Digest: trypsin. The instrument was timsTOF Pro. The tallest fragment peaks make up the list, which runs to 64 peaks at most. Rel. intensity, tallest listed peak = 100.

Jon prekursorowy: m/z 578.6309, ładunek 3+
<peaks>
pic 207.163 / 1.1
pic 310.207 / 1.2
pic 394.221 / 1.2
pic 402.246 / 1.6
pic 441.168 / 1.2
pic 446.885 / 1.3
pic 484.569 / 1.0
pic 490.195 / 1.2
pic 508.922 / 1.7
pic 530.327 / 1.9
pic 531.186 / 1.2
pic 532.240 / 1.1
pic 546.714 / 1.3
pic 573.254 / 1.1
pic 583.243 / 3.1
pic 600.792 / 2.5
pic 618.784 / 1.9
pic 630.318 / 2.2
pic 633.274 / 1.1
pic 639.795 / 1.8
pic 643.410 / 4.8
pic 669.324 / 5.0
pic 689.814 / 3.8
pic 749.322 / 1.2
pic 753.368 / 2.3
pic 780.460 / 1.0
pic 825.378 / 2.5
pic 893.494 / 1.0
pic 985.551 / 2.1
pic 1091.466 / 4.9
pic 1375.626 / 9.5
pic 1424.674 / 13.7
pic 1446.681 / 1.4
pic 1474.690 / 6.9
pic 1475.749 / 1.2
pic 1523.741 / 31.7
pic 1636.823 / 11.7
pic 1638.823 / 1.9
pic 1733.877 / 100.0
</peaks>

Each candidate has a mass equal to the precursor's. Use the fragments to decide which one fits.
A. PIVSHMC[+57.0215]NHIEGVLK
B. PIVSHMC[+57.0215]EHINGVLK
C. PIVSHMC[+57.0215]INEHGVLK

B, i.e. PIVSHMC[+57.0215]EHINGVLK.

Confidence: confident
Fragment matches: 530.327 (y5), 643.410 (y6), 780.460 (y7), 600.792 (y10^2+), 669.324 (y11^2+), 1424.674 (y12), 1523.741 (y13), 1636.823 (y14), 310.207 (b3), 825.378 (b7), 1091.466 (b9), 1375.626 (b12), 1474.690 (b13), 753.368 (y13-H2O^2+), 1733.877 (parent)